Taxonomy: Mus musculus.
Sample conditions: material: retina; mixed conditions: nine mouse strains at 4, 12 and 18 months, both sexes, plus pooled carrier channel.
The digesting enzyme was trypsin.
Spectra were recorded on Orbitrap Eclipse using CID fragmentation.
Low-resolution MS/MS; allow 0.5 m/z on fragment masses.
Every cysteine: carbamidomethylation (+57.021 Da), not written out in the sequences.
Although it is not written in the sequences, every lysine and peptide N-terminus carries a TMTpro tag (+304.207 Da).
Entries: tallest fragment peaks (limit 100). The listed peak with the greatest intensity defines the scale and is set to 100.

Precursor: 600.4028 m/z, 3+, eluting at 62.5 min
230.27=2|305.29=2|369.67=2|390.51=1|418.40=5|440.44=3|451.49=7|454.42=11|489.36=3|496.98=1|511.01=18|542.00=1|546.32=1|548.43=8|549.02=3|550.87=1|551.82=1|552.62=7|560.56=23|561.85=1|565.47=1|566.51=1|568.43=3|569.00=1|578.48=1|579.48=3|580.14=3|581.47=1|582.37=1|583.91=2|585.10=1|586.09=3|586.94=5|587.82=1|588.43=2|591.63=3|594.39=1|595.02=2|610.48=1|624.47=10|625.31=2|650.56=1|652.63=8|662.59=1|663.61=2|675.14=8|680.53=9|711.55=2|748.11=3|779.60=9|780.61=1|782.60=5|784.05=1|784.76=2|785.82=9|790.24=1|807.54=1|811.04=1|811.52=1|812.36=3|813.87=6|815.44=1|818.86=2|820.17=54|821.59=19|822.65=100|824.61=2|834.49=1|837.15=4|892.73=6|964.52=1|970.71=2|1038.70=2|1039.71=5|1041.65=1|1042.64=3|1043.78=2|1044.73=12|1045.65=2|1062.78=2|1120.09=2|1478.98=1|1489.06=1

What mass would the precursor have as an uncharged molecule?
Computed: 1798.187 Da. Method: (m/z − 1.00728) × 3.

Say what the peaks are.
b5++ 560.56
b4++ 511.01
y7-H2O 1044.73
b3++ 454.42
b6++ 624.47
y3 680.53
y4 779.60
b7++ 675.14
y1 451.49
y2 552.62
y5 892.73
y3-NH3 663.61
y7-H2O iso1 1045.65
y7 1062.78
y4 iso1 780.61

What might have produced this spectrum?
KGILVQTK - 99%

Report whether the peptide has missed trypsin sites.
It contains 1, located after K1.

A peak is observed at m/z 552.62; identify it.
m/z 552.62 is assigned as y2, that is, the last 2 residues (TK), charge 1+.